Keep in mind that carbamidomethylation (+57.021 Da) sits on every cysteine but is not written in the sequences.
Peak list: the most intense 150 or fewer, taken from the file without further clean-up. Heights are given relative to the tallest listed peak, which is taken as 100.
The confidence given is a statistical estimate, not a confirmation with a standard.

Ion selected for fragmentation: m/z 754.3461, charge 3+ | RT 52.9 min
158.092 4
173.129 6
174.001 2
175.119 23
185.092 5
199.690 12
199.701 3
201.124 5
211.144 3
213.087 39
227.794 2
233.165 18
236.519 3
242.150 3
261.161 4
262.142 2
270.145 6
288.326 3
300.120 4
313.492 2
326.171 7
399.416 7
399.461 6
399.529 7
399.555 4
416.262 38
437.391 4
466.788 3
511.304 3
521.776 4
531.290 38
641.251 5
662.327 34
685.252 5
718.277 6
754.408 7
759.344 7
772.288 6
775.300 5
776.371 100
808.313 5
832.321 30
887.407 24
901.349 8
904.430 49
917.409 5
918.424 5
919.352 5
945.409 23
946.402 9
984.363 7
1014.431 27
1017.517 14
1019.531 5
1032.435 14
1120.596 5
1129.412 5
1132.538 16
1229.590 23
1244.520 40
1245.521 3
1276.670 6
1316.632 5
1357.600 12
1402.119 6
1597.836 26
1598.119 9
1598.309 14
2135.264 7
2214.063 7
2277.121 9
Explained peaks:
- y1-NH3+, 158.09
- int. LS-CO, 173.13
- y1+, 175.12
- int. SP, 185.09
- int. LS, 201.12
- int. PD, 213.09
- a2+, 233.17
- int. LQ, 242.15
- b2+, 261.16
- int. SPD, 300.12
- int. PDL, 326.17
- y3+, 416.26
- y4+, 531.29
- y5+, 662.33
- b5+, 718.28
- y6-NH3+, 759.34
- b6+, 775.30
- y6+, 776.37
- b7+, 832.32
- y7-NH3+, 887.41
- y7+, 904.43
- a8+, 917.41
- b8+, 945.41
- b9-H2O+, 1014.43
- y8+, 1017.52
- b9+, 1032.44
- y9+, 1132.54
- y10+, 1229.59
- b11+, 1244.52
- b11+ iso1, 1245.52
- y11+, 1316.63
- b12+, 1357.60
Matches:
1. IFCCHGGLSPDLQNMDQIR	near certain
Mods: only the fixed ones; Chemical formula: C94H149N29O30S3; Calculated mass: 2260.0187 Da; Precursor mass error: -1.0 ppm; Intensity explained: 73%; Cleavages seen: 14 of 18; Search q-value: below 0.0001; Protein: Serine/threonine-protein phosphatase (G4V7P4); Residues: 167-185; Species: Schistosoma mansoni; Precursor neutral mass: 2260.016 Da; Order not fixed by the main ion series: I1-F2, C3-H5, Q17-I18

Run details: Source species: Schistosoma mansoni. Conditions of this sample: material: esophageal fragment; time: adult, 45 days after mouse infection. Digested with trypsin.